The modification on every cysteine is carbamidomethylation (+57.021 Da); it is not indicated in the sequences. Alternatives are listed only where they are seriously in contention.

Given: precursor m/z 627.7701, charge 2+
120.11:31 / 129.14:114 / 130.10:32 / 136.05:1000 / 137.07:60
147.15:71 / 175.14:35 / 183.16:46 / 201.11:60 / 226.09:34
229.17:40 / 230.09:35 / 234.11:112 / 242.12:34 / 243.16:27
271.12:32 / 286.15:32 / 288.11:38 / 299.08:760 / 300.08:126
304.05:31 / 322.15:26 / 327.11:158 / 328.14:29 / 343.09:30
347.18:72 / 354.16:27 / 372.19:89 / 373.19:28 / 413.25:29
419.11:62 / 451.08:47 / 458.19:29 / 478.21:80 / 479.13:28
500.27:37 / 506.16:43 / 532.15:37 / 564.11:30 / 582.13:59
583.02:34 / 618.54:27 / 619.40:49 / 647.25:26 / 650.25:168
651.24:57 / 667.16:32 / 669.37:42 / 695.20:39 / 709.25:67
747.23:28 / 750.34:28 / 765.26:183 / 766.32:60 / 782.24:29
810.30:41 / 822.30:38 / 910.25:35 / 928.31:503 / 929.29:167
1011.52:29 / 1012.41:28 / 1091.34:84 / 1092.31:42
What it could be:
1. YYYDGDMISK (confidence 99%)
PTMs: none; Mass error: -1.4 ppm; Bond coverage: 8 of 9; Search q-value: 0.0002; Source protein: DNA-binding protein Ets97D (Ets97D, Q04688); Residues: 406-415; Taxon: Drosophila melanogaster; Neutral mass: 1253.526 Da
Labelled peaks:
129.14,y1-H2O
147.15,y1
234.11,y2
299.08,a2
327.11,b2
347.18,y3
478.21,y4
479.13,y4+i
650.25,y6
651.24,y6+i
747.23,y7-H2O
765.26,y7
766.32,y7+i
910.25,y8-H2O
928.31,y8
929.29,y8+i
1091.34,y9
1092.31,y9+i

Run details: Species in the dataset: Drosophila melanogaster and Homo sapiens. The sample: strain: S2. The digestion used trypsin. Measurements were performed with Orbitrap Fusion as the instrument. Fragment m/z values are accurate only to about 0.5.